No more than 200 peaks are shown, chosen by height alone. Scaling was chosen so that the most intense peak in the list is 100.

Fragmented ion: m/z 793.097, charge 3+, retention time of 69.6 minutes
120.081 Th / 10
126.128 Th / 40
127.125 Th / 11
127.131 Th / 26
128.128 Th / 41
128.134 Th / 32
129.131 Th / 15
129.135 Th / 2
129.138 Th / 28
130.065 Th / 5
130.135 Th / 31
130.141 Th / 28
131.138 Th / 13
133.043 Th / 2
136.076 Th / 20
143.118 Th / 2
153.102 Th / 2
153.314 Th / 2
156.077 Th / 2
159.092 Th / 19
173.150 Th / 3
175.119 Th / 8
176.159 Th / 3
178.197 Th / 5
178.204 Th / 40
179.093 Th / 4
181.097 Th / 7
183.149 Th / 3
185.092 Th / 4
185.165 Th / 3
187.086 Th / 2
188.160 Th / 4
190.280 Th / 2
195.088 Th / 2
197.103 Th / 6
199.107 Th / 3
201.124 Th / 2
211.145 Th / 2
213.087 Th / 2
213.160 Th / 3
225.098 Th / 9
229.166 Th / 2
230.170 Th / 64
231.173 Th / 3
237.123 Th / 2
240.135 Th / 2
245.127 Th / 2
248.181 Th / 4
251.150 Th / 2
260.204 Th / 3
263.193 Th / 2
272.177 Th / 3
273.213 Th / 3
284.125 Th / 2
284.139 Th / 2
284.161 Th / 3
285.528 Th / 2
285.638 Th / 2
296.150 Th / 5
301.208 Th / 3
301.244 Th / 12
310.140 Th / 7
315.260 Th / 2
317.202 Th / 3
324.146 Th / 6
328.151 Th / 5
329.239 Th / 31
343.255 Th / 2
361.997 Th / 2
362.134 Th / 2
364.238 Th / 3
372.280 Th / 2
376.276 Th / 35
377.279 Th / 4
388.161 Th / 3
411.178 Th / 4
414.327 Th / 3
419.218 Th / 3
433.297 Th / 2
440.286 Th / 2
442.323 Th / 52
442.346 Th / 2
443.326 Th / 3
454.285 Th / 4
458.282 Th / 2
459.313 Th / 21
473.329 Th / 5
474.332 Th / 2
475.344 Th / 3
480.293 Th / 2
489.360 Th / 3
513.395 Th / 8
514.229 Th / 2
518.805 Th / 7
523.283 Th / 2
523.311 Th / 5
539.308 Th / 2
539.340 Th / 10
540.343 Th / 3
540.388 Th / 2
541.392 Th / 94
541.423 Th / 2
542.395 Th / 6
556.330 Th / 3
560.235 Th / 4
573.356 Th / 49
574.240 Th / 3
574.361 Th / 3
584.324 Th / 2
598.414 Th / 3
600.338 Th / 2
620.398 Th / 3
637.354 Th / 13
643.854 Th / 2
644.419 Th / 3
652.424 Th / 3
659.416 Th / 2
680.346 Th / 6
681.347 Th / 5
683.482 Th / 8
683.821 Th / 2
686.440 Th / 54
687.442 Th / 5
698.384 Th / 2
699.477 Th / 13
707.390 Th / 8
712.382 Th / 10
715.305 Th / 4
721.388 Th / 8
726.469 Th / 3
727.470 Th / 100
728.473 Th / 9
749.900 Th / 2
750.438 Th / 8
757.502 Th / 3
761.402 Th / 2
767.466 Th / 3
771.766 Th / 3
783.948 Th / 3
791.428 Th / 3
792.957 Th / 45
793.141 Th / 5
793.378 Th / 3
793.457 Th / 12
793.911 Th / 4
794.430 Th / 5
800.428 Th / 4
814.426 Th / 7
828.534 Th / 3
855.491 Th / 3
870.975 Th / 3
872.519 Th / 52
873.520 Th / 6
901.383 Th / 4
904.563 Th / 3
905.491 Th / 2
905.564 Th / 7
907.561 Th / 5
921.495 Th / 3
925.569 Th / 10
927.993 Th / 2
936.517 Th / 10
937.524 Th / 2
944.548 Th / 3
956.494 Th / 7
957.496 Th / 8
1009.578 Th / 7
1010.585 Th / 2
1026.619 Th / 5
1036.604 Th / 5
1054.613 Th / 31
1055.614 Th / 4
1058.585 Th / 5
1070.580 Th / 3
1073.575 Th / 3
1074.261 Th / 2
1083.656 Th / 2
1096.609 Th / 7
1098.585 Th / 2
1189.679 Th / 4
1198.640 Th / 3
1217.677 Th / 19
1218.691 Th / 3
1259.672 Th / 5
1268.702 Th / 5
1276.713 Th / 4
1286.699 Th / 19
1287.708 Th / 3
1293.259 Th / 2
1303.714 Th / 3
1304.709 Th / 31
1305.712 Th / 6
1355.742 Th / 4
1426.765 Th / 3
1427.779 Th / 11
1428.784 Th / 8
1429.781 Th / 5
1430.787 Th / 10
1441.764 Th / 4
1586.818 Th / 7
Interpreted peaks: 376.276 = y1 +K[TMT6plex], 523.311 = y2 +M[Oxidation], 637.354 = y3 +N, 750.438 = y4 +I, 936.517 = y5 +W, 1073.575 = y6 +H, 329.239 = b1 +[TMT6plex]-V, 442.323 = b2 +L, 541.392 = b3 +V, 727.470 = b4 +W, 925.569 = b6 +PT, 1054.613 = b7 +E, 1217.677 = b8 +Y, 1304.709 = b9 +S, 1441.764 = b10 +H, 721.388 = b10²⁺, 814.426 = b11²⁺ +W, 870.975 = b12²⁺ +I, 927.993 = b13²⁺ +N, 459.313 = y2-CH4SO, 573.356 = y3-CH4SO, 686.440 = y4-CH4SO, 872.519 = y5-CH4SO, 1009.578 = y6-CH4SO, 1096.609 = y7-CH4SO, 1259.672 = y8-CH4SO, 1586.818 = y11-CH4SO, 907.561 = b6-H2O, 1036.604 = b7-H2O, 1286.699 = b9-H2O, 712.382 = b10-H2O²⁺, 301.244 = a1, 414.327 = a2, 513.395 = a3, 699.477 = a4, 1026.619 = a7, 1189.679 = a8, 1276.713 = a9, 771.766 = precursor-CH4SO³⁺, 181.097 = internal PT-H2O, 185.165 = internal LV-CO, 197.103 = internal SH-CO, 199.107 = internal PT, 213.160 = internal LV, 225.098 = internal SH, 284.139 = internal WP, 296.150 = internal HW-CO, 310.140 = internal PTE-H2O, 324.146 = internal HW, 328.151 = internal PTE, 388.161 = internal YSH, 411.178 = internal SHW, 514.229 = internal WPTE, 574.240 = internal YSHW, 715.305 = internal PTEYSH, 136.076 = Y immonium, 159.092 = W immonium, 230.170 = tag ion, 126.128 = tag reporter, 127.125 = tag reporter, 127.131 = tag reporter, 128.128 = tag reporter, 128.134 = tag reporter, 129.131 = tag reporter, 129.135 = tag reporter, 129.138 = tag reporter, 130.135 = tag reporter, 130.141 = tag reporter, 131.138 = tag reporter, 231.173 = tag ion M+1, 377.279 = y1 M+1, 443.326 = b2 M+1, 542.395 = b3 M+1, 574.361 = y3-CH4SO M+1, 687.442 = y4-CH4SO M+1, 728.473 = b4 M+1, 873.520 = y5-CH4SO M+1, 937.524 = y5 M+1, 1010.585 = y6-CH4SO M+1, 1055.614 = b7 M+1, 1218.691 = b8 M+1, 1287.708 = b9-H2O M+1, 1305.712 = b9 M+1
Ranked matches:
1) [TMT6plex]-VLVWPTEYSHWINM[Oxidation]K[TMT6plex], probability 99%
Formula: C107[13C]8H171N23[15N]2O27S
Monoisotopic mass: 2376.2706 Da
Matched intensity: 72%
Backbone bonds with an ion: 13 of 14
Order taken from the database: P5-T6

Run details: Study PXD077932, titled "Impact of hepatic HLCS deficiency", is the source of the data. Organism of origin: Mus musculus. Cleavage enzyme: trypsin. How were the spectra acquired? On Orbitrap Fusion Lumos, using HCD.